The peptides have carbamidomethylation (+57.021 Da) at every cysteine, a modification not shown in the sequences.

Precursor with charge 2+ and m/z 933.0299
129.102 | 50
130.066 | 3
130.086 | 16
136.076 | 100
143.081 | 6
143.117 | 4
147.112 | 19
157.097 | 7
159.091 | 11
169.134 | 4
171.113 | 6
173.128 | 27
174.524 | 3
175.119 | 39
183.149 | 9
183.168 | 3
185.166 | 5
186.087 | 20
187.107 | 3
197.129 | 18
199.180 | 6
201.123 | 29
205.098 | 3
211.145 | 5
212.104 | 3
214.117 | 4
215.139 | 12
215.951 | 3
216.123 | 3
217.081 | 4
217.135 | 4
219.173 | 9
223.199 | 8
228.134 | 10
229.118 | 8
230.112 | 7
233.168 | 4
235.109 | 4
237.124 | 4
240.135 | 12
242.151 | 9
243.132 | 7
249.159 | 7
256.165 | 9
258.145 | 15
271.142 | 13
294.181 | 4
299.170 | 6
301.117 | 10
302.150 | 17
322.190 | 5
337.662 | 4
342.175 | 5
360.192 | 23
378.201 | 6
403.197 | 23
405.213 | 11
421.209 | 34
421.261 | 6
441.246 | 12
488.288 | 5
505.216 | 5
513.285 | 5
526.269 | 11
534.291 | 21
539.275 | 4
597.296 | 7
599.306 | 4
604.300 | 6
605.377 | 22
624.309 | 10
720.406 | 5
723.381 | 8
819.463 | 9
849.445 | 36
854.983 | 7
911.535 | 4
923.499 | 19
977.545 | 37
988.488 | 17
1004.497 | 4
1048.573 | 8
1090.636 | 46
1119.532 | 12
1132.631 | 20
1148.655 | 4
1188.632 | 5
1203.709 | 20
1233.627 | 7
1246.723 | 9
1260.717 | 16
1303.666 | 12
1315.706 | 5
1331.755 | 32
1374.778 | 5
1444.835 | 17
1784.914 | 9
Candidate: [Carbamyl]-ITYLQIIKEDLAVFR (strong, 90%)
Elemental formula: C87H141N21O24; Calculated mass: 1864.0458 Da; Error: -0.3 ppm; Taxon: Nitrososphaera viennensis; Order not fixed by the main ion series: L11-A12
Identified fragments:
m/z 136.076: imm(Y)
m/z 129.102: a1
m/z 1090.636: y9
m/z 175.119: y1
m/z 977.545: y8
m/z 849.445: y7
m/z 421.209: b3
m/z 1331.755: y11
m/z 201.123: DL-CO internal
m/z 360.192: TYL-H2O internal
m/z 403.197: b3-H2O
m/z 605.377: y5
m/z 534.291: b4
m/z 1203.709: y10
m/z 1444.835: y12
m/z 258.145: b2
m/z 240.135: b2-H2O
m/z 405.213: YLQ internal
m/z 242.151: LQ internal
m/z 229.118: DL internal
m/z 854.983: y14²⁺
m/z 157.097: b1
m/z 421.261: y3
m/z 378.201: TYL internal
m/z 171.113: AV internal
m/z 322.190: y2
m/z 720.406: y6
m/z 143.117: AV-CO internal

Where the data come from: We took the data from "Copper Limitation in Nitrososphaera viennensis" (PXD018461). The sample analysed here came from Nitrososphaera viennensis EN76. Recorded for this sample: strain: EN76; material: cells; treatment: copper limitation (TETA chelator); time: 13 days; extract: TRIzol protein extract. enzyme=trypsin. The instrument in this experiment was Q Exactive Plus. Charge deconvolution was applied to those fragments whose charge was readable.